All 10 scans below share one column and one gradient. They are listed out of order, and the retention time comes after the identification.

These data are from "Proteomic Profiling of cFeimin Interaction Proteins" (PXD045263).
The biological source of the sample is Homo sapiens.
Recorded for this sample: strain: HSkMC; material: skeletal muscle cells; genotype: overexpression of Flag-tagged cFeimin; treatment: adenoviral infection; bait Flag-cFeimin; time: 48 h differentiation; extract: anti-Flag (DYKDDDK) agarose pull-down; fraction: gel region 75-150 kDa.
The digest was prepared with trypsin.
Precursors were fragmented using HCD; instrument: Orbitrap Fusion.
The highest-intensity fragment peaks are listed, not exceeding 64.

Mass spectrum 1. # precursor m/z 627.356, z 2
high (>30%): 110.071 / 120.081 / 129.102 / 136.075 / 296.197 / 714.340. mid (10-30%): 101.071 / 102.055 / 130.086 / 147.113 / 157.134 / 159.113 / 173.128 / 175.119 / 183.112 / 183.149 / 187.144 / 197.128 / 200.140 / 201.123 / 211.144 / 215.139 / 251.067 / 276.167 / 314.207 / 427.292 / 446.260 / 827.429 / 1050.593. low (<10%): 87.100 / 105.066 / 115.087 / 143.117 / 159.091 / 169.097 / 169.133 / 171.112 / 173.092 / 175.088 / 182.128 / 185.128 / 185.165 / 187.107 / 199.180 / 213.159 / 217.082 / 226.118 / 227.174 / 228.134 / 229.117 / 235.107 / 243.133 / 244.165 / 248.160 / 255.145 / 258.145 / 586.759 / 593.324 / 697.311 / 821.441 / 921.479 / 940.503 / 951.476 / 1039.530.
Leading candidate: LTVLIPPEDTR, 99%
Fragment annotation: 102.06: imm(E), 175.12: y1, 187.14: a2, 197.13: b2-18, 215.14: b2, 276.17: y2, 296.20: b3-18, 314.21: b3, 427.29: b4, 697.31: y6-17, 714.34: y6, 827.43: y7, 940.50: y8
Retention time: 41.6 min

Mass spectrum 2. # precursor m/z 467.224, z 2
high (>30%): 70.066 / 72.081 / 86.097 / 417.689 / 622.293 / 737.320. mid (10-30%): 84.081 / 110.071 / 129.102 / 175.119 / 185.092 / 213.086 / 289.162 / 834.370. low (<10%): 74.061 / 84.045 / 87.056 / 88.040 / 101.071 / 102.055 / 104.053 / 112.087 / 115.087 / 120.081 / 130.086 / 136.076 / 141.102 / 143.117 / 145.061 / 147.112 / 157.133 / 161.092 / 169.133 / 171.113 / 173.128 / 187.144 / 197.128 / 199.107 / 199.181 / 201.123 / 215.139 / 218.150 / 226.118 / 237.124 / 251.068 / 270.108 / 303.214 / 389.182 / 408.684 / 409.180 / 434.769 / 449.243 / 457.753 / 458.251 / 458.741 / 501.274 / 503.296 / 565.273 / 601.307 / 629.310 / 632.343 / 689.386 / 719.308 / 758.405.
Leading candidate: VPDGFENR, 99%
Fragment annotation: 70.07: imm(P), 72.08: imm(V), 84.05: imm(E-18), 87.06: imm(N), 88.04: imm(D), 102.06: imm(E), 112.09: imm(R-17), 120.08: imm(F), 169.13: a2, 175.12: y1, 185.09: PD-28 internal, 197.13: b2, 213.09: PD internal, 270.11: PDG internal, 289.16: y2, 408.68: y7-18^2+, 409.18: y7-17^2+, 417.69: y7^2+, 565.27: y4, 622.29: y5, 719.31: y6-18, 737.32: y6, 834.37: y7
Retention time: 34.6 min

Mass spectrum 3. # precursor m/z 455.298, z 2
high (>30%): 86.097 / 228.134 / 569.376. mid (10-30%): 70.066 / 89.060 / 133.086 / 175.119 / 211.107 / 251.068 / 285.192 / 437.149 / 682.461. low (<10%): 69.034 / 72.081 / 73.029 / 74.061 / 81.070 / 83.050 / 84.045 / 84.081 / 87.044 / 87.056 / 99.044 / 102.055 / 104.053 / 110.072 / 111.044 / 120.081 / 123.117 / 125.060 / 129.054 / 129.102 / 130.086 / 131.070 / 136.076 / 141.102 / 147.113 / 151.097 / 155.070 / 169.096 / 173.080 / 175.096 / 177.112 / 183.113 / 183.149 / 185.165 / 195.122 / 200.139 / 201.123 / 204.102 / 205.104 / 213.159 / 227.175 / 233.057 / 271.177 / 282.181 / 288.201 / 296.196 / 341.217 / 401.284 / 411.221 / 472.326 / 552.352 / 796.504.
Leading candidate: LNIPAILR, 99%
Fragment annotation: 70.07: imm(P), 86.10: imm(L/I), 87.06: imm(N), 141.10: PA-28 internal, 169.10: PA internal, 175.12: y1, 200.14: a2, 211.11: b2-17, 227.18: IL internal, 228.13: b2, 271.18: y2-17, 282.18: IPA internal, 285.19: y5^2+, 288.20: y2, 341.22: b3, 401.28: y3, 472.33: y4, 552.35: y5-17, 569.38: y5, 682.46: y6, 796.50: y7
Retention time: 43.8 min

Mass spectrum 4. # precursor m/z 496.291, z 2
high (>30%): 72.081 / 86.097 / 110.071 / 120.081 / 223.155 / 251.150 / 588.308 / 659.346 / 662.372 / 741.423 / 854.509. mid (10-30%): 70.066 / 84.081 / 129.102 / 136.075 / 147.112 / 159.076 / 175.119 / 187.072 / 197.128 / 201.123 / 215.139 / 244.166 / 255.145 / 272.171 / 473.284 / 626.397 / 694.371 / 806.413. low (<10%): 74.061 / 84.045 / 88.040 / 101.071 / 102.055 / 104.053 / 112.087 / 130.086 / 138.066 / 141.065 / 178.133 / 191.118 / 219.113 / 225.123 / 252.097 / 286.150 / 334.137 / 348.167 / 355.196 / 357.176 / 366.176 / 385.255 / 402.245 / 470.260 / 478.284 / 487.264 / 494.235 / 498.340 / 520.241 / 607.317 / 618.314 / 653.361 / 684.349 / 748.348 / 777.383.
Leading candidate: HLDQIIPR, 99%
Fragment annotation: 70.07: imm(P), 84.05: imm(Q-17), 86.10: imm(L/I), 88.04: imm(D), 101.07: imm(Q), 110.07: imm(H), 112.09: imm(R-17), 175.12: y1, 223.16: a2, 251.15: b2, 255.15: y2-17, 272.17: y2, 348.17: b3-18, 357.18: LDQ internal, 366.18: b3, 385.26: y3, 470.26: LDQI internal, 494.24: b4, 498.34: y4, 607.32: b5, 626.40: y5, 741.42: y6, 854.51: y7
Probable co-eluting peptide: DAFADAVQR, 2+, precursor 496.74. Ions: 187.07: b2, 334.14: b3, 402.25: y3, 473.28: y4, 588.31: y5, 659.35: y6, 806.41: y7
Retention time: 36.5 min

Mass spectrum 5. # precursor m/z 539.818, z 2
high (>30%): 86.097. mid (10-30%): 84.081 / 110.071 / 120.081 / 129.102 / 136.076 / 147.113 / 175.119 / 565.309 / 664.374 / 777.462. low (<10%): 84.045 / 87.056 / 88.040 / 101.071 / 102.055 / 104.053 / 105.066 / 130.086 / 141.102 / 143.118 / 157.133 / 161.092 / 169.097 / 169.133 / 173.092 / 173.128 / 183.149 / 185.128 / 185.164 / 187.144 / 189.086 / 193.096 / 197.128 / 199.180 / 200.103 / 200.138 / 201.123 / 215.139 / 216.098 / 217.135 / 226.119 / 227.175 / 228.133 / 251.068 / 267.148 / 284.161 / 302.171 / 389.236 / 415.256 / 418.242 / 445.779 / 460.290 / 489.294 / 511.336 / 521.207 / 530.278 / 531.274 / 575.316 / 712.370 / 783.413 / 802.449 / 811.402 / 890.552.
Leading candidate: TSILVFKDR, 99%
Fragment annotation: 84.08: imm(K-17), 86.10: imm(L/I), 88.04: imm(D), 120.08: imm(F), 161.09: a2, 173.13: SI-28 internal, 175.12: y1, 189.09: b2, 199.18: IL-28 internal, 201.12: SI internal, 227.18: IL internal, 284.16: b3-18, 302.17: b3, 389.24: y6^2+, 415.26: b4, 418.24: y3, 445.78: y7^2+, 489.29: y8^2+, 565.31: y4, 664.37: y5, 777.46: y6, 890.55: y7
Retention time: 38.4 min

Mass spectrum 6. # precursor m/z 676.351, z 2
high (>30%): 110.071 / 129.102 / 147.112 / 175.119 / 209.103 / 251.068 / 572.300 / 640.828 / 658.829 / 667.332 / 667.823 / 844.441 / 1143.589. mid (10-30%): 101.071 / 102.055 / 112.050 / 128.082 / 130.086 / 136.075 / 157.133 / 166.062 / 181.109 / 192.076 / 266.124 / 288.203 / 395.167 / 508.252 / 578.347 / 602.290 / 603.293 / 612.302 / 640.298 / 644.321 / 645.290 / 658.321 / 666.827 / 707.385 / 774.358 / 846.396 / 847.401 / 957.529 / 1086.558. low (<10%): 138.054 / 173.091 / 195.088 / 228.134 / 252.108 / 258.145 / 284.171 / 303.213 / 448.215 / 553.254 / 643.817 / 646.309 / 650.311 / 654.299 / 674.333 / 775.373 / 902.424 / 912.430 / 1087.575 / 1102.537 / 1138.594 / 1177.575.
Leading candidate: AHGELHEQFKR, 99%
Fragment annotation: 101.07: imm(Q), 102.06: imm(E), 110.07: imm(H), 175.12: y1, 181.11: a2, 195.09: HG internal, 209.10: b2, 266.12: b3, 303.21: y2, 395.17: b4, 508.25: b5, 572.30: y9^2+, 578.35: y4, 640.83: y10^2+, 707.39: y5, 774.36: b7, 844.44: y6, 957.53: y7, 1086.56: y8, 1143.59: y9, 1177.58: b10
Retention time: 31.7 min

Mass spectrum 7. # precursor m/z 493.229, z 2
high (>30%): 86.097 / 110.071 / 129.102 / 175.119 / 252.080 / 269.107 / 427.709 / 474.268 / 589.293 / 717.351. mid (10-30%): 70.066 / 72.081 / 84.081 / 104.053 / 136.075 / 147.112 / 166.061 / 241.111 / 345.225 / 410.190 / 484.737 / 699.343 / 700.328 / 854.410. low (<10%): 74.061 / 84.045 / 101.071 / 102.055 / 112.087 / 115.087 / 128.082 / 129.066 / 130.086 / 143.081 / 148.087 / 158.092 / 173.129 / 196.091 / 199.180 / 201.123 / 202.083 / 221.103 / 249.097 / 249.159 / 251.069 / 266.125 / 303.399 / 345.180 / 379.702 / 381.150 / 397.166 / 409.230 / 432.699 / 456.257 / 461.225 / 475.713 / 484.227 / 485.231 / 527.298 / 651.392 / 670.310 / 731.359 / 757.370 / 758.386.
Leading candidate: MHQDEGLR, 99%
Fragment annotation: 84.05: imm(E-18), 86.10: imm(L/I), 101.07: imm(Q), 102.06: imm(E), 104.05: imm(M), 110.07: imm(H), 112.09: imm(R-17), 158.09: y1-17, 175.12: y1, 241.11: a2, 266.13: HQ internal, 269.11: b2, 345.23: y3, 381.15: HQD internal, 397.17: b3, 427.71: y7^2+, 456.26: y4-18, 474.27: y4, 484.23: precursor-18^2+, 589.29: y5, 699.34: y6-18, 700.33: y6-17, 717.35: y6, 854.41: y7
Retention time: 31.6 min

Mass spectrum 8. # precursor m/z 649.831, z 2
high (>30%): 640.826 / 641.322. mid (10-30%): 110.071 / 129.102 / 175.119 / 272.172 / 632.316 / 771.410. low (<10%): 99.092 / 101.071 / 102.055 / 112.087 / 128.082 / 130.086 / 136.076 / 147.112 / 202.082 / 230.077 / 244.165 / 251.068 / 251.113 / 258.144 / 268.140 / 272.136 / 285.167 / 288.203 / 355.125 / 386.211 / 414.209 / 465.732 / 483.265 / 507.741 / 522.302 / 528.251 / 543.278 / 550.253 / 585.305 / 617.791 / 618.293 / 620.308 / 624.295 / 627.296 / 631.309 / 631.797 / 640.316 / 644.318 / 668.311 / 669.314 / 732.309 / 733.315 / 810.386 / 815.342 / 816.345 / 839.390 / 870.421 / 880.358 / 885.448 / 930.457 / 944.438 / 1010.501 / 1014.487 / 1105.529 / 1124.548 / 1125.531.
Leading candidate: QRENPGQSLNR, 99%
Fragment annotation: 101.07: a1, 102.06: imm(E), 112.09: imm(R-17), 175.12: y1, 268.14: b2-17, 272.14: y2-17, 285.17: b2, 386.21: y7^2+, 414.21: b3, 528.25: b4, 640.83: precursor-18^2+, 641.32: precursor-17^2+, 771.41: y7, 810.39: b7, 885.45: y8, 1010.50: b9, 1014.49: y9, 1124.55: b10
Retention time: 31.6 min

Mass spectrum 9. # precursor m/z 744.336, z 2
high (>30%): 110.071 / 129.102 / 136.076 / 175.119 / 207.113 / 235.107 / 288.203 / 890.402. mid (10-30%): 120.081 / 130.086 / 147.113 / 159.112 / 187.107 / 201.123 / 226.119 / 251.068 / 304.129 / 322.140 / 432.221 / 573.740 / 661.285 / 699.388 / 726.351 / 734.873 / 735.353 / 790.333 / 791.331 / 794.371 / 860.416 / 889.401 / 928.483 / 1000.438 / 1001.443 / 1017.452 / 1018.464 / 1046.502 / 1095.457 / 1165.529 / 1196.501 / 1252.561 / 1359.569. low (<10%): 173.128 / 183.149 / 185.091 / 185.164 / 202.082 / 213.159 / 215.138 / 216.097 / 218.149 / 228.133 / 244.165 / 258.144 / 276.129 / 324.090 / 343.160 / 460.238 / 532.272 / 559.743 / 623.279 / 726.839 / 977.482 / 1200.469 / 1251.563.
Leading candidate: KYTGEDFDEDLR, 99%
Fragment annotation: 120.08: imm(F), 136.08: imm(Y), 175.12: y1, 288.20: y2, 304.13: YTG-18 internal, 322.14: YTG internal, 432.22: b4-18, 532.27: y4, 794.37: y6, 1095.46: y9, 1196.50: y10, 1200.47: b10, 1359.57: y11
Retention time: 36.1 min

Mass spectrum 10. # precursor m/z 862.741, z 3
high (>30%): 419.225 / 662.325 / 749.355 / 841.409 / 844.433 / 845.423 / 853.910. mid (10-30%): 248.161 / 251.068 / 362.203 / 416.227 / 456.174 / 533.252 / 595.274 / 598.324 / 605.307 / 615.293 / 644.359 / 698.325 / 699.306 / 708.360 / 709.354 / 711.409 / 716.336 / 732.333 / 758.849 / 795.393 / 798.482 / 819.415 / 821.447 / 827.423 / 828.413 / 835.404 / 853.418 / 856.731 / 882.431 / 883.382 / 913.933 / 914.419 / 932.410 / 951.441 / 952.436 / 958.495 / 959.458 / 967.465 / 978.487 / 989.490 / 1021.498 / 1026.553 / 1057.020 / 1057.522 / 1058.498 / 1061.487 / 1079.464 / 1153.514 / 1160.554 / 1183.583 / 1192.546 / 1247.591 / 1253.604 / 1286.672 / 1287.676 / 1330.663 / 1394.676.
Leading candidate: EGSEAASKGDFLFSSDHLIEM[+15.9949]ATK, 99%
Fragment annotation: 248.16: y2, 456.17: b5-18, 595.27: y5, 615.29: y11-18^2+, 644.36: y6-64, 708.36: y6, 821.45: y7, 841.41: precursor-64^3+, 856.73: precursor-18^3+, 883.38: b17^2+, 913.93: y16^2+, 958.50: y8, 1021.50: y18^2+, 1057.02: y19^2+, 1057.52: y19^2+ 13C, 1079.46: b11, 1160.55: y10, 1192.55: b12, 1247.59: y11, 1330.66: y12-64, 1394.68: y12
Retention time: 40.7 min